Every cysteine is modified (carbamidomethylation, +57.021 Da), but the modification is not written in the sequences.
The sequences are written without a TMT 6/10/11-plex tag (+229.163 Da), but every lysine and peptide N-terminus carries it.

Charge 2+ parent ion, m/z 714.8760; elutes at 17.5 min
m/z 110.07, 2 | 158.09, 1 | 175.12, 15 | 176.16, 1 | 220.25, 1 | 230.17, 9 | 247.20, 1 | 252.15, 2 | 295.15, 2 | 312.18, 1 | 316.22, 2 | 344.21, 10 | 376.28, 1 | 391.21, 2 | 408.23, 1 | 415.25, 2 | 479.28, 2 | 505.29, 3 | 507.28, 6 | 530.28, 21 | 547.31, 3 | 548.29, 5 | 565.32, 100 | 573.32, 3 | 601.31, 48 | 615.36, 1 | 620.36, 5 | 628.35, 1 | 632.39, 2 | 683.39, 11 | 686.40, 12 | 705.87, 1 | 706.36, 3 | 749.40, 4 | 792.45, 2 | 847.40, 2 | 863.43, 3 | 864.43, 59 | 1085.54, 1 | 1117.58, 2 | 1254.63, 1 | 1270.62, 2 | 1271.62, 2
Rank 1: NYIEDPGVHR [99%]
Elemental formula: C60[13C]4H98N17[15N]O19
Calculated mass: 1427.7360 Da
Mass error: +1.0 ppm
Share of listed intensity explained: 66%
Source protein: Uracil permease (DQK91_11475, A0A6P1ZGP3)
Residues: 254-263
Taxon: Oceanidesulfovibrio marinus
Precursor neutral mass: 1427.737 Da
Order taken from the database: P6-V8
Peak annotations:
m/z 110.07: immonium H
m/z 158.09: y1-NH3
m/z 175.12: y1
m/z 230.17: intact tag
m/z 295.15: y2-NH3
m/z 312.18: y2
m/z 316.22: a1
m/z 344.21: b1
m/z 391.21: internal PGVH
m/z 479.28: a2
m/z 507.28: b2
m/z 548.29: y5-NH3
m/z 565.32: y5
m/z 620.36: b3
m/z 705.87: parent-H2O^2
m/z 706.36: parent-NH3^2
m/z 749.40: b4
m/z 847.40: b5-NH3
m/z 864.43: b5
m/z 1085.54: y9
m/z 1117.58: b8
m/z 1254.63: b9

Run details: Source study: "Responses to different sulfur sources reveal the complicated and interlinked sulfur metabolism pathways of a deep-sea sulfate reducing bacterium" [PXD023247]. Species: Oceanidesulfovibrio marinus. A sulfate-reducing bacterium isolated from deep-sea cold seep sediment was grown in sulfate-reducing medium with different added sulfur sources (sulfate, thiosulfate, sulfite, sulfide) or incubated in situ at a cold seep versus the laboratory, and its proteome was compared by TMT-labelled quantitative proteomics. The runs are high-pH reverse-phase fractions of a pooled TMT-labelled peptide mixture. Experimental condition: run type: fraction series; strain: CS1; material: cells. Digestion protease: trypsin. Fragment spectra were generated by HCD and measured on Q Exactive Plus.